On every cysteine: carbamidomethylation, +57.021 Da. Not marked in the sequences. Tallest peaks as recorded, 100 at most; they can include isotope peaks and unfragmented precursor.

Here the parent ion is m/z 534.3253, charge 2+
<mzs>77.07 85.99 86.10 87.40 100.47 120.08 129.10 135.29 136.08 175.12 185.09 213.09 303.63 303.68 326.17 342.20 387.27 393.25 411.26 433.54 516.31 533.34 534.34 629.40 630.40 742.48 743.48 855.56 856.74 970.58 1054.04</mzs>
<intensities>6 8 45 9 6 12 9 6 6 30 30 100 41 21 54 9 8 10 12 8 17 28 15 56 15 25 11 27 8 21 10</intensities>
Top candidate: PDLILEVLR (confident, 99%)
Precursor error: -2.4 ppm
From protein: La-related protein 4 (LARP4, Q71RC2)
Organism: Homo sapiens
Measured neutral mass: 1066.636 Da
Peptide ends: one end was not made by the enzyme
Labelled peaks: 86.10: imm. L/I; 175.12: y1; 185.09: a2; 213.09: b2; 326.17: b3; 342.20: int(DLI); 387.27: y3; 516.31: y4; 629.40: y5; 630.40: y5 13C; 742.48: y6; 743.48: y6 13C; 855.56: y7; 970.58: y8

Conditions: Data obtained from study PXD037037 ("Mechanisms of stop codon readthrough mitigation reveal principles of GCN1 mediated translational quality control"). Organisms in this study: Caenorhabditis elegans and Homo sapiens. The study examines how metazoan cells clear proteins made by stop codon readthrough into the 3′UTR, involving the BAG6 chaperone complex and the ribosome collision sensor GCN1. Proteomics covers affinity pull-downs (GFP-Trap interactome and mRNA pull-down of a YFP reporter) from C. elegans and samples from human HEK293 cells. Enzyme: trypsin. Mass spectrometer Q Exactive HF, fragmentation HCD.